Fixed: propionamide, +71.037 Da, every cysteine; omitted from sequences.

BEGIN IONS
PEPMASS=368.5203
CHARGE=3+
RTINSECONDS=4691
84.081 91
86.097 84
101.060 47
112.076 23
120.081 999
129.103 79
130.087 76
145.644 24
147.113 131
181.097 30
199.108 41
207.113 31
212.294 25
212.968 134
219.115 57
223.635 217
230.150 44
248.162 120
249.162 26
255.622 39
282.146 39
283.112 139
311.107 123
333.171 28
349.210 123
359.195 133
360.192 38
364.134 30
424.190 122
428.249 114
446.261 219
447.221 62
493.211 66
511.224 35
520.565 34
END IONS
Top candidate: M(diox)FLSFPTTK
Estimated confidence: good
PTMs: dioxidation on M1; Chemical formula: C51H78N10O15S; Calculated monoisotopic mass: 1102.5369 Da; Precursor mass error: +2.0 ppm; Cleavages seen: 7 of 8; Neutral mass: 1102.539 Da; Order not fixed by the main ion series: M1-F2
Ions assigned: 84.08 -> imm K-NH3 | 86.10 -> imm L/I | 120.08 -> imm F | 129.10 -> y1-H2O | 130.09 -> y1-NH3 | 147.11 -> y1 | 181.10 -> int PT-H2O | 199.11 -> int PT | 223.64 -> y4^2 | 230.15 -> y2-H2O | 248.16 -> y2 | 283.11 -> a2 | 311.11 -> b2 | 349.21 -> y3 | 424.19 -> b3 | 428.25 -> y4-H2O | 446.26 -> y4 | 493.21 -> b4-H2O | 511.22 -> b4

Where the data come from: Species sampled: Bos taurus. Recorded for this sample: strain: German Holstein; material: kidney cortex and medulla; medium: total mixed ration, 15% crude protein. Digest: trypsin. The spectra were recorded on Q Exactive HF.